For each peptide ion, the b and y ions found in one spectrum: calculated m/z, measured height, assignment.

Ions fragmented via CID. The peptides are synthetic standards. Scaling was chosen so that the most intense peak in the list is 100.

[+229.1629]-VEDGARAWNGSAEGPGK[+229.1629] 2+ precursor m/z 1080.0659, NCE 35
329.239	1	b1
376.276	4	y1
458.281	3	b2
530.350	6	y3
573.308	18	b3
587.371	30	y4
701.367	2	b5
716.414	5	y5
787.451	7	y6
793.915	100	y14++
815.395	3	b14++
851.429	11	y15++
857.468	4	b6
863.921	1	b15++
874.483	3	y7
892.432	3	b16++
915.950	3	y16++
928.505	2	b7
931.505	6	y8
1045.548	5	y9
1114.584	3	b8
1228.627	3	b9
1231.627	4	y10
1285.649	2	b10
1302.664	5	y11
1372.681	1	b11
1443.718	5	b12
1458.765	1	y12
1572.760	27	b13
1586.824	21	y14
1629.782	4	b14
1701.851	2	y15
1783.856	3	b16

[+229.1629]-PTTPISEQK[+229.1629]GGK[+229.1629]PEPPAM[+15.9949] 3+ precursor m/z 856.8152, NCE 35
431.196	17	y4
529.318	6	b3
720.927	11	b9++
777.948	11	b11++
807.458	6	y11++
955.530	11	b7
956.577	50	b12++
1020.564	6	y15++
1069.625	100	b14++
1071.088	56	y16++
1071.571	11	y8

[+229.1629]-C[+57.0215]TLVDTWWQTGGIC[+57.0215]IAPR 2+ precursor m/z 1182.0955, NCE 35
343.209	1	y3
390.201	9	b1
456.293	2	y4
472.753	3	y9++
491.249	15	b2
604.333	26	b3
616.324	9	y5
703.401	25	b4
729.408	3	y6
786.429	7	y7
818.428	100	b5
843.451	21	y8
919.476	19	b6
944.498	26	y9
987.499	2	y17++
1072.557	26	y10
1105.555	18	b7
1258.636	43	y11
1291.634	13	b8
1419.693	12	b9
1444.715	23	y12
1520.740	5	b10
1545.763	94	y13
1577.762	2	b11
1634.783	4	b12
1660.790	36	y14
1747.868	7	b13
1759.858	17	y15
1872.943	6	y16
1907.898	2	b14
1973.990	8	y17

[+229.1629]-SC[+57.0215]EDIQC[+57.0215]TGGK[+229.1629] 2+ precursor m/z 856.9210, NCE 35
317.202	2	b1
376.276	14	y1
433.297	6	y2
440.231	2	y6++
477.233	7	b2
490.319	23	y3
496.773	5	y7++
554.287	2	y8++
591.366	16	y4
606.275	14	b3
618.808	6	y9++
698.824	14	y10++
721.302	100	b4
751.397	34	y5
834.386	66	b5
879.456	17	y6
962.445	22	b6
992.540	66	y7
1107.567	15	y8
1122.476	12	b7
1223.523	7	b8
1236.609	3	y9
1280.545	6	b9
1337.566	9	b10
1396.640	9	y10

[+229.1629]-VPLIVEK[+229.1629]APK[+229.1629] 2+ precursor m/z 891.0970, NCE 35
329.239	23	b1
376.276	10	y1
473.328	38	y2
539.375	11	b3
544.366	13	y3
565.371	3	y6++
619.418	3	b7++
621.913	1	y7++
652.460	16	b4
654.936	6	b8++
703.463	1	b9++
726.981	100	y9++
751.528	11	b5
880.570	11	b6
901.624	10	y4
1030.666	13	y5
1129.734	18	y6
1237.828	20	b7
1242.819	6	y7
1308.865	41	b8
1355.903	2	y8
1405.918	3	b9
1452.955	98	y9

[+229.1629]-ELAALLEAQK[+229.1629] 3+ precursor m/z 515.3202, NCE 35
252.671	3	y2++
288.189	5	y3++
352.711	3	y4++
359.213	6	b1
376.276	24	y1
409.253	4	y5++
472.297	100	b2
501.313	3	y7++
504.334	28	y2
543.334	2	b3
575.371	11	y3
593.374	2	y9++
614.371	5	b4
704.414	5	y4
727.455	21	b5
840.539	6	b6
969.582	3	b7

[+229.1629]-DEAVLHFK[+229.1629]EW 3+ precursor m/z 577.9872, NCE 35
345.197	3	b1
447.748	64	b6++
474.240	6	b2
488.266	66	y5++
521.282	23	b7++
544.808	6	y6++
545.277	18	b3
629.861	6	y8++
644.345	55	b4
691.398	50	y3
694.382	5	y9++
699.911	6	b8++
757.429	100	b5
764.432	3	b9++
838.466	71	y4
894.488	3	b6
975.525	13	y5

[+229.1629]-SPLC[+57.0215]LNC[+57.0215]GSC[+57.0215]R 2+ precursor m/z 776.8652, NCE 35
317.202	29	b1
335.150	1	y2
433.684	1	y7++
479.203	5	y4
513.699	1	y8++
527.339	9	b3
570.241	1	y9++
618.768	9	y10++
639.234	8	y5
687.370	19	b4
753.277	25	y6
800.454	14	b5
866.361	14	y7
914.497	17	b6
1026.391	23	y8
1074.527	6	b7
1131.549	4	b8
1139.475	3	y9
1218.581	7	b9
1236.528	100	y10
1378.611	9	b10

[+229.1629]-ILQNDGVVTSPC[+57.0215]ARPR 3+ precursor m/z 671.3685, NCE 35
272.172	4	y2
343.254	10	b1
378.700	8	y6++
422.216	6	y7++
428.273	1	y3
456.338	13	b2
472.740	5	y8++
499.310	2	y4
571.809	2	y10++
584.397	13	b3
600.319	100	y11++
657.833	15	y12++
659.341	9	y5
698.440	6	b4
714.854	4	y13++
756.393	15	y6
778.884	6	y14++
813.467	61	b5
835.426	25	y15++
843.425	9	y7
870.488	32	b6
919.493	6	b15++
944.473	9	y8
969.557	24	b7
1043.542	4	y9
1068.625	6	b8
1169.673	2	b9
1199.631	2	y11
1256.705	1	b10

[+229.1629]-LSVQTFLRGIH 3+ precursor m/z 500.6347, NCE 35
156.077	6	y1
298.187	1	y5++
326.182	2	y3
343.254	2	b1
371.722	5	y6++
422.245	7	y7++
430.286	12	b2
482.283	9	y4
486.275	12	y8++
529.355	11	b3
579.325	2	y10++
587.861	8	b8++
595.367	9	y5
616.372	13	b9++
657.413	7	b4
672.914	100	b10++
742.436	8	y6
758.461	5	b5
843.484	11	y7

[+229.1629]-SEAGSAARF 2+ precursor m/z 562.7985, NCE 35
317.202	15	b1
322.187	10	y2
446.245	40	b2
480.259	100	b8++
517.282	15	b3
574.303	10	b4
608.315	15	y6
661.335	30	b5
679.352	55	y7
732.373	50	b6
803.410	40	b7
808.395	15	y8